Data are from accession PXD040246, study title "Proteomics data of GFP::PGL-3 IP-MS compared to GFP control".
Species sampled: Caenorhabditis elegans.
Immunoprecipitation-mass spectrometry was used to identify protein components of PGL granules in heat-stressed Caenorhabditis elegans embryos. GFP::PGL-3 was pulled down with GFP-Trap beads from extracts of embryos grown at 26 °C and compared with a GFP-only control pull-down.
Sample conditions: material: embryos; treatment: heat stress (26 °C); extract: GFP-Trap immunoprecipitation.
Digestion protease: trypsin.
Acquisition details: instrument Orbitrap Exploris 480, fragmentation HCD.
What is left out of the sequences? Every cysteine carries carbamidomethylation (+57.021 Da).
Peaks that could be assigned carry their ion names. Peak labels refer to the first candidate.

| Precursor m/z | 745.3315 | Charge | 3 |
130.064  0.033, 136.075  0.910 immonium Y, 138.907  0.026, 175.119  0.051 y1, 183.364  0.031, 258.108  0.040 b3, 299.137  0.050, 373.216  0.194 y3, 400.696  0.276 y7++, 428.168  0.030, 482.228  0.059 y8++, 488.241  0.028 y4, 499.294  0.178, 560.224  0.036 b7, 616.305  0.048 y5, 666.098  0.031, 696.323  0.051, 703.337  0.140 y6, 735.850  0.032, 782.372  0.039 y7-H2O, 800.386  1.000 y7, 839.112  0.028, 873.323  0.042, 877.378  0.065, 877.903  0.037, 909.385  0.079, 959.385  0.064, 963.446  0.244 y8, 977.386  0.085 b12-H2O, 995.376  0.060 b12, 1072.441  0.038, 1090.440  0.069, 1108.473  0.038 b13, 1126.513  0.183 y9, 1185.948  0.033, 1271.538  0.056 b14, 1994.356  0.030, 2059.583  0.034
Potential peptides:
  AGESSGASSSSSIYYPSQDPTR (99%)
Precursor mass error: -2.0 ppm; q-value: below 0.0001; Source protein: Pre-mRNA-splicing factor RBM22 (rbm-22, Q22412); Protein's organism: Caenorhabditis elegans; Residues the ladder does not order: A1-E3, S4-A7, P20-T21